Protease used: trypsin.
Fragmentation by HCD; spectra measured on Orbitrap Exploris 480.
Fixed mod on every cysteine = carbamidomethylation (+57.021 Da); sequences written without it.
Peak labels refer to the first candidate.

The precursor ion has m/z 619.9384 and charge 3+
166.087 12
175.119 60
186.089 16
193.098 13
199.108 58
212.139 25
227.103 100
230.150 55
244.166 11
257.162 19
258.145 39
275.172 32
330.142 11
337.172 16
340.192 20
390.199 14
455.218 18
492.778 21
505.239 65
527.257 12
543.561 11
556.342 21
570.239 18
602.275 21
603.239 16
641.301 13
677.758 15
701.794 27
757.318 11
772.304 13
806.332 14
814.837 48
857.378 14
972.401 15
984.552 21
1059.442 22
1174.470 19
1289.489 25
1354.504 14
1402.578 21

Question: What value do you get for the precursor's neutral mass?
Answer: It comes to 1856.793 Da, via (m/z − 1.00728) × 3.

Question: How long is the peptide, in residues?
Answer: 16 residues.

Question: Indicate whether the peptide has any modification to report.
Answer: No, none to report.

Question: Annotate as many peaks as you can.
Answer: 275.17 [y2], 390.20 [y3], 527.26 [y4], 641.30 [y5], 857.38 [y7], 972.40 [y8], 1059.44 [y9], 1174.47 [y10], 1289.49 [y11], 1402.58 [y12], 701.79 [y12²⁺], 814.84 [y14²⁺], 543.56 [y14³⁺], 230.15 [b2], 257.16 [y2-H2O], 258.15 [y2-NH3], 757.32 [y13-H2O²⁺], 806.33 [y14-NH3²⁺], 212.14 [b2-H2O], 199.11 [int(PE-CO)], 227.10 [int(PE)], 455.22 [int(PELD)], 570.24 [int(PELDD)]

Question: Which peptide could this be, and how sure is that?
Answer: TKPELDDSDTDNHDQK
Reliability: 0.90
Competing matches: n/a